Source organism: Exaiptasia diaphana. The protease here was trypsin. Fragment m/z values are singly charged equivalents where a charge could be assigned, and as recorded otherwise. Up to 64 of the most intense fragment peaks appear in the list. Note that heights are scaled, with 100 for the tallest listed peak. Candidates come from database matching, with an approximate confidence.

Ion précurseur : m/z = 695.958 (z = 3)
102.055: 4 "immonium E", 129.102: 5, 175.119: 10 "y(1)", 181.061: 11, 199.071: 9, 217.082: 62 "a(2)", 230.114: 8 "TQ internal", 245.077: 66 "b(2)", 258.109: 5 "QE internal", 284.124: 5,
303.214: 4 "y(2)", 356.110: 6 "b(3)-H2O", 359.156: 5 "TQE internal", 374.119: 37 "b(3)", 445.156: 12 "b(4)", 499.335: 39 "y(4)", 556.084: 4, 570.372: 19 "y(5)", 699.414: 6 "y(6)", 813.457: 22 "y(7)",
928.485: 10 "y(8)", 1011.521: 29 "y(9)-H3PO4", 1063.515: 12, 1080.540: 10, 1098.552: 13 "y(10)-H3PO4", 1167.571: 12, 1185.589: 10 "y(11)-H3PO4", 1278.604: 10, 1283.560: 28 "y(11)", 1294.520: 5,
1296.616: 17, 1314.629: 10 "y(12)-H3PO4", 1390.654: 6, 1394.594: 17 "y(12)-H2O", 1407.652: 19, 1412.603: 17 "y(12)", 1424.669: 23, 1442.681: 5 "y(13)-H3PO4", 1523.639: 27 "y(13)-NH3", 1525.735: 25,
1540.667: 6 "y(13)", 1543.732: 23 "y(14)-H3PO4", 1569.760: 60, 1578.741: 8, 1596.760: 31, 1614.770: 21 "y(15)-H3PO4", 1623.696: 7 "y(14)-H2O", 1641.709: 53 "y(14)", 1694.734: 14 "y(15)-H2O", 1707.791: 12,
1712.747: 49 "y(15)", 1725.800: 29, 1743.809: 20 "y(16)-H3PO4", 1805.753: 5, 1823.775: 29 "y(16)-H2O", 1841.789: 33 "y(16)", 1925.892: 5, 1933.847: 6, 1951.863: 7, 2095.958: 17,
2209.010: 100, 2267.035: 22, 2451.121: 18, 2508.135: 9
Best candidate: DEEATQESST(+79.97)DNEAPVKR (prob. 85%) or DEEATQESS(+79.97)TDNEAPVKR (prob. 10%)
These differ only in where the modification sits.
PTMs: phosphorylation on T10
Elemental formula: C79H129N24O40P
Intensity explained: 59%
Cleavages seen: 13 of 17
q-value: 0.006
Taxon: Exaiptasia diaphana